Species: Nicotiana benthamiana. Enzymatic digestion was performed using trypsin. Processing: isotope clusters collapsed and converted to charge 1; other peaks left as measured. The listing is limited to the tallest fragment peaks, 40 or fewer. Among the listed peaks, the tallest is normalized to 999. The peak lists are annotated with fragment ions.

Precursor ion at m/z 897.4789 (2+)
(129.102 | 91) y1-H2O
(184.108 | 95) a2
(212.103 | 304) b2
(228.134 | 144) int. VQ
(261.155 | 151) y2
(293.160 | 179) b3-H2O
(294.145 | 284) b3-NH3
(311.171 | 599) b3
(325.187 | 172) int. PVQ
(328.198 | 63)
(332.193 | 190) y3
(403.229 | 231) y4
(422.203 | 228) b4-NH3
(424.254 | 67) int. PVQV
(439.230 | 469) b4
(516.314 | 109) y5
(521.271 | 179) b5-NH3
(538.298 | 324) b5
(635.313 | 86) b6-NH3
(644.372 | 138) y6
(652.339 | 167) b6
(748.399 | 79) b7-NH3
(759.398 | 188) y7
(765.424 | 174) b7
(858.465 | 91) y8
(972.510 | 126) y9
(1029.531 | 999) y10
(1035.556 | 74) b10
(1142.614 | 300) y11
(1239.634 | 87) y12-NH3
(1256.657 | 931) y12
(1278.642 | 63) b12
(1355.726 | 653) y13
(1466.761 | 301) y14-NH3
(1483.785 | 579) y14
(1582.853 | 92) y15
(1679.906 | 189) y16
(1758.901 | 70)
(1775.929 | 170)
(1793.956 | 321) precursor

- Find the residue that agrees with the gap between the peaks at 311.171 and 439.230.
  The observed gap, 128.059, agrees with the residue mass of glutamine (Q), 128.059.

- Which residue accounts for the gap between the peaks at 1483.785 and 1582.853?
  The difference is 99.068, which corresponds to valine (V), residue mass 99.068.

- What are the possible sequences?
  NPVQVNIGNVDQLAANK (confidence 99%)

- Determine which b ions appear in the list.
  b2, b3, b4, b5, b6, b7, b10 and b12.

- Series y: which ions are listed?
  y2, y3, y4, y5, y6, y7, y8, y9, y10, y11, y12, y13, y14, y15 and y16.

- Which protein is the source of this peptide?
  RNA helicase (LOC104217693, A0A1U7VMW2, Nicotiana sylvestris), residues 688 to 704; number of other genes with the same peptide: 2.